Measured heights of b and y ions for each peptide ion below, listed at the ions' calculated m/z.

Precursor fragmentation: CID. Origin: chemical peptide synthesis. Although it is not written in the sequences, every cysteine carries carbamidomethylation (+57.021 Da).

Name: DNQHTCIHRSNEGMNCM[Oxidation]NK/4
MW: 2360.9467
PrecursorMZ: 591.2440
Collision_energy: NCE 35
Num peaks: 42
230.077 4 b_2
261.156 2 y_2
341.636 10 y_5++
358.136 2 b_3
407.156 6 y_6++
408.191 8 y_3
417.188 2 b_10+++
435.182 4 b_7++
455.202 2 b_11+++
495.195 6 b_4
498.540 23 y_12+++
500.188 2 y_8++
503.712 8 b_8++
517.224 75 b_13+++
536.234 6 y_13+++
557.210 6 y_9++
560.904 33 b_14+++
568.222 35 y_4
581.762 2 b_9++
596.242 4 b_5
598.918 17 b_15+++
600.726 2 y_10++
623.260 17 y_15+++
625.278 4 b_10++
652.262 12 b_16+++
668.947 33 y_16+++
678.776 12 y_11++
682.265 69 y_5
701.273 15 b_17+++
711.633 17 y_17+++
739.288 29 b_18+++
747.306 31 y_12++
749.647 4 y_18+++
756.273 4 b_6
775.332 100 b_13++
803.848 6 y_13++
813.305 10 y_6
840.852 29 b_14++
869.357 2 b_7
870.327 8 y_7
897.873 8 b_15++
977.889 4 b_16++

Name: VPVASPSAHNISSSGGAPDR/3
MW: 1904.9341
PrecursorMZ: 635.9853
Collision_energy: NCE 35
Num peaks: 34
197.128 8 b_2
296.197 6 b_3
367.234 6 b_4
373.675 2 y_8++
387.199 12 y_3
423.727 6 b_9++
454.266 6 b_5
458.236 4 y_4
473.733 4 y_10++
480.749 32 b_10++
515.257 14 y_5
537.291 48 b_11++
572.279 38 y_6
580.807 14 b_12++
599.284 6 y_12++
624.323 40 b_13++
659.311 26 y_7
667.839 2 b_14++
678.319 6 y_14++
696.349 6 b_15++
709.388 4 b_8
724.860 2 b_16++
726.845 56 y_15++
746.343 22 y_8
760.379 8 b_17++
770.361 58 y_16++
805.880 90 y_17++
833.375 54 y_9
846.447 12 b_9
855.414 100 y_18++
866.418 6 b_19++
903.940 18 y_19++
946.459 10 y_10
1060.502 6 y_11

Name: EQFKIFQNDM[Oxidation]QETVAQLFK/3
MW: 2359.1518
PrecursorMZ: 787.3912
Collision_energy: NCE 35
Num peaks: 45
258.108 8 b_2
267.140 1 b_4++
294.181 19 y_2
323.682 4 b_5++
353.218 4 y_6++
397.216 3 b_6++
405.177 8 b_3
407.265 34 y_3
461.245 7 b_7++
468.263 5 y_8++
518.267 19 b_8++
532.293 8 y_9++
533.272 9 b_4
535.324 34 y_4
575.780 3 b_9++
605.810 14 y_10++
606.361 100 y_5
646.356 34 b_5
649.298 18 b_10++
663.324 11 y_11++
705.429 66 y_6
713.327 26 b_11++
720.345 41 y_12++
777.848 82 b_12++
793.424 4 b_6
806.477 84 y_7
828.372 16 b_13++
857.909 65 y_14++
877.906 23 b_14++
913.425 15 b_15++
914.451 28 y_15++
921.483 22 b_7
935.520 47 y_8
977.454 9 b_16++
978.498 22 y_16++
1033.996 30 b_17++
1035.526 9 b_8
1052.033 32 y_17++
1063.578 24 y_9
1107.530 32 b_18++
1116.062 12 y_18++
1150.553 11 b_9
1210.614 4 y_10
1297.588 12 b_10
1325.641 1 y_11

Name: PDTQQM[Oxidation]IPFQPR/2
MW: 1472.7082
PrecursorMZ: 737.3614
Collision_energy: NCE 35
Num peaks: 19
272.172 12 y_2
314.135 2 b_3
400.230 4 y_3
442.193 4 b_4
516.768 1 y_8++
547.299 2 y_4
570.252 5 b_5
631.322 6 y_10++
644.352 100 y_5
717.287 6 b_6
757.436 13 y_6
830.371 35 b_7
904.471 10 y_7
927.424 1 b_8
1032.530 10 y_8
1074.492 3 b_9
1160.588 2 y_9
1202.551 14 b_10
1261.636 2 y_10